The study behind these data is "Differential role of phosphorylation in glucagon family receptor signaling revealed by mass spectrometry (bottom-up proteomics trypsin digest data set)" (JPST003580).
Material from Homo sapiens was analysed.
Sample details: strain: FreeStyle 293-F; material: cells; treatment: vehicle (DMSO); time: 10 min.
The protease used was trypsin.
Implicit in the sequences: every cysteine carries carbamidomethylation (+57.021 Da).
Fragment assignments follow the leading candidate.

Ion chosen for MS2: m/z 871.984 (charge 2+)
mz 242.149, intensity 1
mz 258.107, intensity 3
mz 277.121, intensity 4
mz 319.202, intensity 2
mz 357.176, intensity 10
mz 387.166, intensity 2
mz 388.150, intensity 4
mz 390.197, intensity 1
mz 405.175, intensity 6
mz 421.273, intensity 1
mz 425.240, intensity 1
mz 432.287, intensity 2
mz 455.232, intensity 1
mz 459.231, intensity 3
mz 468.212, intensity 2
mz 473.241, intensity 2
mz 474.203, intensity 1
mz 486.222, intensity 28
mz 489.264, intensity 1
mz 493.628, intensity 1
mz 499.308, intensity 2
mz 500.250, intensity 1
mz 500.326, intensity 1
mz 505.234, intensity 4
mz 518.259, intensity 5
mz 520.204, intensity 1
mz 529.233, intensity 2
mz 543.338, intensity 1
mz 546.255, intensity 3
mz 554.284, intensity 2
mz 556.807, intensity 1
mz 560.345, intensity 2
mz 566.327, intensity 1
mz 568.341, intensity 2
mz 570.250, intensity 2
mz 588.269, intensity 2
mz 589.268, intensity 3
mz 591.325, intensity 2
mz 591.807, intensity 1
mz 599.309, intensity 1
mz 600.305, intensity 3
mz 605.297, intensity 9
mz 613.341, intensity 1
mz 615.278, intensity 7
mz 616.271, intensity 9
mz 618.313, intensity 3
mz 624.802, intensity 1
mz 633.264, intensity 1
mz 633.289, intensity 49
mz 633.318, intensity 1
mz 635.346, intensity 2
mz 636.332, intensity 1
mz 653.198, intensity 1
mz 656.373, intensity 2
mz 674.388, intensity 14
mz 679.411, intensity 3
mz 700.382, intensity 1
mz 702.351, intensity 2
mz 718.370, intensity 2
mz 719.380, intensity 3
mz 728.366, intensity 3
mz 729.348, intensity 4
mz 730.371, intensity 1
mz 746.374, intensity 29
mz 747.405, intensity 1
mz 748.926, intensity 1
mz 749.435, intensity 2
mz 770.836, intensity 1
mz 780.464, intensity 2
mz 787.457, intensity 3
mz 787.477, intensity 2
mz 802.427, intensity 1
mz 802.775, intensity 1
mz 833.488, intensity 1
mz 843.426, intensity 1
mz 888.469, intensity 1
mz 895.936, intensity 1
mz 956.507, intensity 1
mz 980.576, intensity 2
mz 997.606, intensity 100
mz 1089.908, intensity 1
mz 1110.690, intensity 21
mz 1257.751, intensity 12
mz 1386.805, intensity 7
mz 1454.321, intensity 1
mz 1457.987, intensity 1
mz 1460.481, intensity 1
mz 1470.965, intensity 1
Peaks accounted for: 319.202 -> y3; 432.287 -> y4; 560.345 -> y5; 674.388 -> y6; 787.477 -> y7; 997.606 -> y9; 499.308 -> y9++; 1110.690 -> y10; 1257.751 -> y11; 1386.805 -> y12; 357.176 -> b3; 486.222 -> b4; 633.289 -> b5; 746.374 -> b6; 843.426 -> b7; 956.507 -> b8; 656.373 -> y6-H2O; 980.576 -> y9-NH3; 748.926 -> y13-H2O++; 468.212 -> b4-H2O; 615.278 -> b5-H2O; 616.271 -> b5-NH3; 728.366 -> b6-H2O; 729.348 -> b6-NH3; 605.297 -> a5; 242.149 -> internal LQ; 258.107 -> internal QE; 277.121 -> internal EF; 387.166 -> internal QEF-H2O; 405.175 -> internal QEF; 518.259 -> internal LQEF; 679.411 -> internal PLINQI
Candidates: {"DLQEFIPLINQITAK": "99%"}
Molecular formula: C80H131N19O24
Bond coverage: 10 of 14
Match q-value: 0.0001
From protein: Exportin-T (XPOT, O43592)
Position in protein: 738-752
Taxon: Homo sapiens
Observed mass: 1741.953 Da